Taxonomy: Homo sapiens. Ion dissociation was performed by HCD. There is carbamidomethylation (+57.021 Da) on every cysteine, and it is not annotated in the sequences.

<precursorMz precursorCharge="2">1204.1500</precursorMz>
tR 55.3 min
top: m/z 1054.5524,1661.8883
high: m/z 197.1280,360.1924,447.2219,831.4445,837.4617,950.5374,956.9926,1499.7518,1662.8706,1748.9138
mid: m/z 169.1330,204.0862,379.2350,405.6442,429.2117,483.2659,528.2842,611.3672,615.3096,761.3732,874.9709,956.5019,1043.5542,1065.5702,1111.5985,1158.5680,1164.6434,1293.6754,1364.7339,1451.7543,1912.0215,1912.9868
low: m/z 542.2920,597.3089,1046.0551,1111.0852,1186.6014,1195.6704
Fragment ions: 483.27 y5, 611.37 y6 +K, 837.46 y8 +PE, 950.54 y9 +L, 1065.57 y10 +D, 1164.64 y11 +V, 1293.68 y12 +E, 1364.73 y13 +A, 1451.75 y14 +S, 1661.89 y16 +PL, 831.44 y16++, 1748.91 y17 +S, 874.97 y17++, 956.50 y18++ +Y, 1054.55 y20++ +PV, 1111.09 y21++ +I, 1046.06 y20-NH3++, 379.24 b4-H2O, 169.13 internal PV-CO, 197.13 internal PV, 360.19 internal PVY, 447.22 internal PVYS
Best hit: VSIPVYSPLSAEVDLPEKGPGPR
Estimated probability: 99%
Modified residues: none
Calculated mass: 2406.2795 Da
Mass error: +2.5 ppm